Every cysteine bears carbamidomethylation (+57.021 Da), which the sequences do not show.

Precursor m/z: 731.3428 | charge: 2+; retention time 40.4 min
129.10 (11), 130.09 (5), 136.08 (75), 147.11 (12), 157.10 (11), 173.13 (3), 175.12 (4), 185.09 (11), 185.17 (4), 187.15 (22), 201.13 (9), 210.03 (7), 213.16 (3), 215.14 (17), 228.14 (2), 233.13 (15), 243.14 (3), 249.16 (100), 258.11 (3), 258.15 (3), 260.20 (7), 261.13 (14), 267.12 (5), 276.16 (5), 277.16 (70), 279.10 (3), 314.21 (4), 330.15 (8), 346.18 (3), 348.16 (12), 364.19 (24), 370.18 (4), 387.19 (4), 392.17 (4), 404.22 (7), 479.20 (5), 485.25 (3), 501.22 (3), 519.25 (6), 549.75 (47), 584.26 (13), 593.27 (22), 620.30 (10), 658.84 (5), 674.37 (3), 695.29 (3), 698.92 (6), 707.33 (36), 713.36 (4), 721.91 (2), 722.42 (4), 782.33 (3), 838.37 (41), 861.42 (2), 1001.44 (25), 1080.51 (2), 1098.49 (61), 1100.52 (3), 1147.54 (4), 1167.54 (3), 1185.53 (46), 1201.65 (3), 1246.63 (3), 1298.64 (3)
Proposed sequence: YLSPYMSTDQEK
Probability correct: 0.99
Formula: C64H96N14O23S | Calculated mass: 1460.6493 Da | Precursor mass error: +14.8 ppm | Backbone bonds with an ion: 10 of 11 | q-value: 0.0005 | Termini: one end was not made by the enzyme | Order not fixed by the main ion series: Y1-L2
Peak labels:
249.16,a2
136.08,imm(Y)
277.16,b2
1098.49,y9
549.75,y9++
1185.53,y10
838.37,y7
707.33,y6
1001.44,y8
364.19,b3
593.27,y10++
233.13,PY-CO internal
261.13,PY internal
584.26,y10-H2O++
147.11,y1
348.16,SPY internal
129.10,y1-H2O
157.10,SP-CO internal
185.09,SP internal
620.30,y5
201.13,LS internal
330.15,SPY-H2O internal
404.22,y3
519.25,y4
130.09,y1-NH3
276.16,y2
479.20,SPYM internal
387.19,y3-NH3
392.17,PYM internal
501.22,y8++
258.15,y2-H2O
258.11,QE internal
346.18,b3-H2O
173.13,LS-CO internal

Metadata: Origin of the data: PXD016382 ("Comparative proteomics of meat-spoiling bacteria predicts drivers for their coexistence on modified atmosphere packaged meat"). Experimental condition: material: bacterial cells; medium: meat simulation medium; time: exponential growth phase. enzyme=trypsin. MS2 spectra: HCD, acquired on Q Exactive HF-X.